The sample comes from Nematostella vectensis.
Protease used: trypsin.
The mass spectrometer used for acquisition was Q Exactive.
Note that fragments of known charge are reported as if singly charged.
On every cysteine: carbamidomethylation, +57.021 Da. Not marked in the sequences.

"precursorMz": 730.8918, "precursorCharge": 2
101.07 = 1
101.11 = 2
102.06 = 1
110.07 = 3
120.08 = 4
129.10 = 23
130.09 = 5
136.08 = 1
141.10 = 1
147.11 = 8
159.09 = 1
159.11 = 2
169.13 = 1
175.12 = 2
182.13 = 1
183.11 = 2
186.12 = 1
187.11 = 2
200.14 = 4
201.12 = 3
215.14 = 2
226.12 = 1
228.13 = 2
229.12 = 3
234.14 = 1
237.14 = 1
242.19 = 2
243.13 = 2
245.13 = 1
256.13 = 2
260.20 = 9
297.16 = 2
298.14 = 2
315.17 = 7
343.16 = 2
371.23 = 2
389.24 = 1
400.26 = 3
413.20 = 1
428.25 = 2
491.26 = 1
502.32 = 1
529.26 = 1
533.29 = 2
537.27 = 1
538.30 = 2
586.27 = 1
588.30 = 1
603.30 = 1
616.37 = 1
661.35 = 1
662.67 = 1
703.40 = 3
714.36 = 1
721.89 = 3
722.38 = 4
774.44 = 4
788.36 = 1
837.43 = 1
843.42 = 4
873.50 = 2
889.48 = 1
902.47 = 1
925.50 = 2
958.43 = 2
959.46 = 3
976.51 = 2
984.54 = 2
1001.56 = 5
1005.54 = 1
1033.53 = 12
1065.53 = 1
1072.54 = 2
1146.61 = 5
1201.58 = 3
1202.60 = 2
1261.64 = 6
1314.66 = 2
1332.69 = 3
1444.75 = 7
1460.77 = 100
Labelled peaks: y(1) (147.11), y(2) (260.20), y(3) (389.24), y(4) (502.32), y(5) (616.37), y(6) (703.40), y(7) (889.48), y(8) (976.51), y(9) (1033.53), y(10) (1146.61), y(11) (1261.64), y(12) (1332.69), b(2) (200.14), b(3) (315.17), b(4) (428.25), b(9) (959.46), b(10) (1072.54), b(11) (1201.58), b(12) (1314.66), y(1)-H2O (129.10), y(1)-NH3 (130.09), y(2)-H2O (242.19), y(3)-H2O (371.23), b(2)-H2O (182.13), b(2)-NH3 (183.11), b(3)-H2O (297.16), b(3)-NH3 (298.14), a(1) (101.11), a(4) (400.26), prec-H2O^2 (721.89), prec-NH3^2 (722.38), prec (1460.77), Imm-E (102.06), Imm-W (159.09)
Interpretation: KADIGSWSNLELK (99%)
Modifications: none
Mass error: +1.3 ppm
Protein: Cysteine and histidine-rich domain-containing protein 1 (NEMVEDRAFT_v1g102256, A7S2K5)
Residues: 306-318
Protein's organism: Nematostella vectensis
Order not shown by the fragments: none